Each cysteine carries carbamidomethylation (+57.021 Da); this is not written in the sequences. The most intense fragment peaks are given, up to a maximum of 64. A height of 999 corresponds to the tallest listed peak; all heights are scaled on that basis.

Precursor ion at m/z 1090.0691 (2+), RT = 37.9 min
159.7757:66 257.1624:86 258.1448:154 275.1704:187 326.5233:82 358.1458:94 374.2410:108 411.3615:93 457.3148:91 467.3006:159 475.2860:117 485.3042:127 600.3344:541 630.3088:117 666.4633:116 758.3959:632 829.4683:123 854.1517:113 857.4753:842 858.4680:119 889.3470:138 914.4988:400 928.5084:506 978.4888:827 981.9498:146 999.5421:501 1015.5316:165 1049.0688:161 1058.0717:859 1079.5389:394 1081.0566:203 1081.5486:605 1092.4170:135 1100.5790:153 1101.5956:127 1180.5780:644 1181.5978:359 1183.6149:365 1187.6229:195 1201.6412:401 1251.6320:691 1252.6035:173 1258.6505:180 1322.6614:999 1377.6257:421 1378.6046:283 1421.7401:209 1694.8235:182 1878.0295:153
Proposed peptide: KVASVDSAVAATTPTSM[Oxidation]ATVQK
Estimated confidence: near certain
Modifications: oxidation on M17 | Elemental formula: C91H159N25O34S | Calculated monoisotopic mass: 2178.1202 Da | Backbone bonds with an ion: 11 of 21 | Organism: Homo sapiens | Observed mass: 2178.124 Da | Order not fixed by the main ion series: K1-V5, S7-A8, P14-A18, Q21-K22
Ions assigned: {"1322.66": "y13", "1058.07": "prec-CH4SO^2", "857.48": "b9", "978.49": "y9", "1251.63": "y12", "1180.58": "y11", "758.40": "b8", "1081.55": "prec-NH3^2", "600.33": "b6", "928.51": "b10", "999.54": "b11", "1201.64": "b13", "914.50": "y9-CH4SO", "1079.54": "y10", "1183.61": "b13-H2O", "1421.74": "y14", "1081.06": "prec-H2O^2", "1187.62": "y12-CH4SO", "275.17": "y2", "1694.82": "y17", "467.30": "b5-H2O", "258.14": "y2-NH3", "1100.58": "b12", "485.30": "b5", "475.29": "y4", "374.24": "y3", "457.31": "a5", "257.16": "y2-H2O"}

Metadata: The sample derives from Homo sapiens. Experimental condition: method: label-free. The digestion used trypsin. Fragmented by HCD.